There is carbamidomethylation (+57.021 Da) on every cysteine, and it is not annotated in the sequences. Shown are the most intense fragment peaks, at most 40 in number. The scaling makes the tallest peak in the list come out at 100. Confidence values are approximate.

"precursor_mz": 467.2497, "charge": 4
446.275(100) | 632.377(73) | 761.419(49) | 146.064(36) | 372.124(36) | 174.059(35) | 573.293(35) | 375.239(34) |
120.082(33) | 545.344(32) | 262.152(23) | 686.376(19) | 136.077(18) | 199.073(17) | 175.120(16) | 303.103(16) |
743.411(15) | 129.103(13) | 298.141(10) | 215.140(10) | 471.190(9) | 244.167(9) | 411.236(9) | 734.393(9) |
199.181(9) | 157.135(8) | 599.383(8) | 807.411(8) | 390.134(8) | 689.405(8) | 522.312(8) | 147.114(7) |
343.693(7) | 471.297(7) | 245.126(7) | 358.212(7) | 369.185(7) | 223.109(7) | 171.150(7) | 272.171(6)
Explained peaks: 120.082 -> imm F | 175.120 -> y1 | 343.693 -> y6++ | 358.212 -> b3-NH3 | 375.239 -> b3 | 522.312 -> b4 | 573.293 -> y5 | 686.376 -> y6
Peptide: KFVFESNGSALIGFHGR - probable
Molecular formula: C86H128N24O23
Monoisotopic mass: 1864.9584 Da
Matched intensity: 20%
Bond coverage: 5 of 16
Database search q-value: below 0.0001
Residues whose order the peaks leave open: K1-V3, E5-L11, G13-G16

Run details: The sample derives from Arabidopsis thaliana. Conditions of this sample: strain: Col-0; genotype: wild type; material: seedlings (cotyledons); treatment: lincomycin; time: 6 days after sowing; extract: soluble protein fraction. For digestion, trypsin was used. Instrument for these spectra: Q Exactive.